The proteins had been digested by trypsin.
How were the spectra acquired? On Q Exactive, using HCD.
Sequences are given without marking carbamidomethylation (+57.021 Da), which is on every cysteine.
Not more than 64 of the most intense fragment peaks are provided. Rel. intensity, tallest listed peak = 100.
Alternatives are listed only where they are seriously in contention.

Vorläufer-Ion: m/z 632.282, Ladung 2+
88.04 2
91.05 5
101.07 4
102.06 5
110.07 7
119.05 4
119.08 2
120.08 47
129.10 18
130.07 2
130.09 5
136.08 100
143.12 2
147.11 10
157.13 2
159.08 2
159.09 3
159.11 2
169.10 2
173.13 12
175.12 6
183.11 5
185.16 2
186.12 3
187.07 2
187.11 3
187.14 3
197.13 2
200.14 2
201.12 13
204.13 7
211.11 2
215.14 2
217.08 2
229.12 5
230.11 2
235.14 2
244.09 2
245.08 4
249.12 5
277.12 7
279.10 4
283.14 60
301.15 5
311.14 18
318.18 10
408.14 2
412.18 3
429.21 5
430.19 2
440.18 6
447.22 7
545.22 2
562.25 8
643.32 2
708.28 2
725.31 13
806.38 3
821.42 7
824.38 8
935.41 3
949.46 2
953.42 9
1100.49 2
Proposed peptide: YFEVYDENGK (0.99)
Modified residues: none
Calculated mass: 1262.5455 Da
Share of listed intensity explained: 82%
Bond coverage: 9 of 9
Peaks accounted for:
88.04 → imm(D)
102.06 → imm(E)
120.08 → imm(F)
129.10 → y1-H2O+
130.09 → y1-NH3+
136.08 → imm(Y)
147.11 → y1+
186.12 → y2-H2O+
187.11 → y2-NH3+
201.12 → int(EV-CO)
204.13 → y2+
211.11 → int(EV-H2O)
217.08 → int(DE-CO)
229.12 → int(EV)
244.09 → int(EN)
245.08 → int(DE)
249.12 → int(FE-CO)
277.12 → int(FE)
279.10 → int(YD)
283.14 → a2+
301.15 → y3-NH3+
311.14 → b2+
318.18 → y3+
408.14 → int(YDE)
412.18 → a3+
429.21 → y4-H2O+
430.19 → y4-NH3+
440.18 → b3+
447.22 → y4+
545.22 → y5-NH3+
562.25 → y5+
708.28 → y6-NH3+
725.31 → y6+
824.38 → y7+
935.41 → y8-H2O+
953.42 → y8+
1100.49 → y9+